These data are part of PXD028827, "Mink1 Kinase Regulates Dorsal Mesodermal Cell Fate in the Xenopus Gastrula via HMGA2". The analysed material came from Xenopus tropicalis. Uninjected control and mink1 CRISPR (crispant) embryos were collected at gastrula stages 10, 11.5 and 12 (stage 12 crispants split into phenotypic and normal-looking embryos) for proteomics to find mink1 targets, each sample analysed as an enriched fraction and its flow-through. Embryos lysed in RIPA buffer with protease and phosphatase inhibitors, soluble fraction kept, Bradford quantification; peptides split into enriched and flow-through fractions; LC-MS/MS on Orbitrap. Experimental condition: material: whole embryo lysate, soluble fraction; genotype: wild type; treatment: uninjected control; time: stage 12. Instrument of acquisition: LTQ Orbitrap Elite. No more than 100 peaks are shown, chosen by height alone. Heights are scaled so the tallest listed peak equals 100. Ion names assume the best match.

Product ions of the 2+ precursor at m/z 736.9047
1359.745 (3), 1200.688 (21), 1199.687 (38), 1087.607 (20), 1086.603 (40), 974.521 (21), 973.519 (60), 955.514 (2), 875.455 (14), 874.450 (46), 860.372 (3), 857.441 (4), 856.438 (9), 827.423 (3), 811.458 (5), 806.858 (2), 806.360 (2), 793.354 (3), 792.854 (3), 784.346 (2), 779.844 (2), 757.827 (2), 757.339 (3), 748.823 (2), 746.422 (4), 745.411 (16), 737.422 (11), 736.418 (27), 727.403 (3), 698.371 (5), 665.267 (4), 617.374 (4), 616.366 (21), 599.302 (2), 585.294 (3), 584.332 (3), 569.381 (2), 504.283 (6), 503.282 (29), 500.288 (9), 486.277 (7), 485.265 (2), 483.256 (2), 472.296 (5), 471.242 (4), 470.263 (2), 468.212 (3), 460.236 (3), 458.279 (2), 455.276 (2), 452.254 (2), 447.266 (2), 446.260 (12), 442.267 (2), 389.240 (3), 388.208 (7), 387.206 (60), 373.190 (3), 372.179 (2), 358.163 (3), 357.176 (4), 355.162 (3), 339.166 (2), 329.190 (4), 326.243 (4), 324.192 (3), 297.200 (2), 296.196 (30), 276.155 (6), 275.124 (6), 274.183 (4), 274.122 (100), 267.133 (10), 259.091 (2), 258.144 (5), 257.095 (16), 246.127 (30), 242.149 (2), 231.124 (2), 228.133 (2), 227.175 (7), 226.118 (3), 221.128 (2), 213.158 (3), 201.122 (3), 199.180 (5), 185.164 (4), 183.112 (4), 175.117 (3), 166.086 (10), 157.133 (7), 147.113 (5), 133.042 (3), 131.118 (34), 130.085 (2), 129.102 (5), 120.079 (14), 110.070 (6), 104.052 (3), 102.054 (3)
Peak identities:
- y1+ +K, 147.113
- y2+ +E, 276.155
- y3+ +L, 389.240
- y4+ +G, 446.260
- y5+ +G, 503.282
- y6+ +L, 616.366
- y7+ +E, 745.411
- y8+ +E, 874.450
- y9+ +V, 973.519
- y10+ +L, 1086.603
- y11+ +L, 1199.687
- b2+ +LC[Carbamidomethyl], 274.122
- b3+ +L, 387.206
- b4+ +L, 500.288
- y1-H2O+, 129.102
- y1-NH3+, 130.085
- y2-H2O+, 258.144
- y7-H2O+, 727.403
- y8-H2O+, 856.438
- y9-H2O+, 955.514
- a2+, 246.127
- a4+, 472.296
- internal LV-CO, 185.164
- internal LL-CO, 199.180
- internal LV, 213.158
- internal LL, 227.175
- internal LGG, 228.133
- internal EE, 259.091
- internal LLV, 326.243
- internal ELGG, 357.176
- internal VEE, 358.163
- internal EEL, 372.179
- internal LVEE, 471.242
- internal C[Carbamidomethyl]LLV, 486.277
- Imm-E, 102.054
- Imm-C(cam), 133.042
- b2+ iso1, 275.124
- b3+ iso1, 388.208
- y4+ iso1, 447.266
- y5+ iso1, 504.283
- y6+ iso1, 617.374
- y7+ iso1, 746.422
- y8-H2O+ iso1, 857.441
- y8+ iso1, 875.455
- y9+ iso1, 974.521
- y10+ iso1, 1087.607
- y11+ iso1, 1200.688
ID: LC[Carbamidomethyl]LLVEELGGLEK
Estimated probability: 0.99
Mods: carbamidomethylation on C2 | Monoisotopic mass: 1471.7956 Da | Share of listed intensity explained: 70% | Precursor neutral mass: 1471.795 Da